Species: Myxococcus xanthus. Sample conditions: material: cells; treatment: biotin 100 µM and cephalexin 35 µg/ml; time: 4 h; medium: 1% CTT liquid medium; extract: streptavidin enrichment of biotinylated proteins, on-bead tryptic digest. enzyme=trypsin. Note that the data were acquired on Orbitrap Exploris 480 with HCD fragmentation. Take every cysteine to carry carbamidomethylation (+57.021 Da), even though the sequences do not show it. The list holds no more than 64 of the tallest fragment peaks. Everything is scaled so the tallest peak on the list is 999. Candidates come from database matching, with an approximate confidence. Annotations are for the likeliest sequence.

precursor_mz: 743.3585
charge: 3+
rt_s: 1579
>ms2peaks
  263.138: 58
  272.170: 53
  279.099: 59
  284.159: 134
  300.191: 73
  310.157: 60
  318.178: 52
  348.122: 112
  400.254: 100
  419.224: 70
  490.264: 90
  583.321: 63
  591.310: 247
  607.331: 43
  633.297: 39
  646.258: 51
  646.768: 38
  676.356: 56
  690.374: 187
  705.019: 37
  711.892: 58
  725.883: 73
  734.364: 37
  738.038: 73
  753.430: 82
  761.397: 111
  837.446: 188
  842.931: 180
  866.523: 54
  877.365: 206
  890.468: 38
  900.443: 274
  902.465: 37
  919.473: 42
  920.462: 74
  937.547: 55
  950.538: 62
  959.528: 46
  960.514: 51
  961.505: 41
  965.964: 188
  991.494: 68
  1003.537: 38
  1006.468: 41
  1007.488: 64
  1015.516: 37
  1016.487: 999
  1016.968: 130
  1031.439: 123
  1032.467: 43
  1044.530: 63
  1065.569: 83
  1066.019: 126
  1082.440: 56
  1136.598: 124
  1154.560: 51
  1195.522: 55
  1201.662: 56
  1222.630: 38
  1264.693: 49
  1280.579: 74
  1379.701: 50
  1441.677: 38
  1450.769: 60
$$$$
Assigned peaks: 583.321: y5, 753.430: y7, 866.523: y8, 937.547: y9, 676.356: y13^2, 633.297: b5, 877.365: b7, 1031.439: b9, 646.258: b11^2, 1032.467: b19-H2O^2
Peptide matches:
- RDFVDEDPGMEALAVHIN[Deamidated]AK [weak]
Precursor neutral mass: 2227.054 Da